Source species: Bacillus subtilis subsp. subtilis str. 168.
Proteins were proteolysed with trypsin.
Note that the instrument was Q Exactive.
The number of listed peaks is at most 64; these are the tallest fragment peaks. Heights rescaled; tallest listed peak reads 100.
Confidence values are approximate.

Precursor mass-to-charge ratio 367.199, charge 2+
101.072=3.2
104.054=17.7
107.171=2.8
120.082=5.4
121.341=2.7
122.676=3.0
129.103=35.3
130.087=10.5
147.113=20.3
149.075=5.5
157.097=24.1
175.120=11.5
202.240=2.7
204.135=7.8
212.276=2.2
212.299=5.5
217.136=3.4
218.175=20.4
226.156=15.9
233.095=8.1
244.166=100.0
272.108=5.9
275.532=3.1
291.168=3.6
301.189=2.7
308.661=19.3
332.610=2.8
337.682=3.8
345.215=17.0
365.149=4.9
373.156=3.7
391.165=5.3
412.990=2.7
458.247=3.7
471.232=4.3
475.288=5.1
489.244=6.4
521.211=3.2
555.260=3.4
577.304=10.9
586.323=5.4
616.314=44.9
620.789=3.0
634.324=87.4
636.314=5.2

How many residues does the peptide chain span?
Length: 7 residues.

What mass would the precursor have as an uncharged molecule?
732.383 Da, from (m/z − 1.00728) × 2.

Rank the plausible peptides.
VGTMTPK [98%]

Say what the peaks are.
104.05,Imm-M
129.10,a2
130.09,y1-NH3
147.11,y1
157.10,b2
226.16,y2-H2O
233.10,int TM
244.17,y2
308.66,y6-H2O^2
345.22,y3
391.17,int GTMT
458.25,y4-H2O
577.30,y5
616.31,y6-H2O
634.32,y6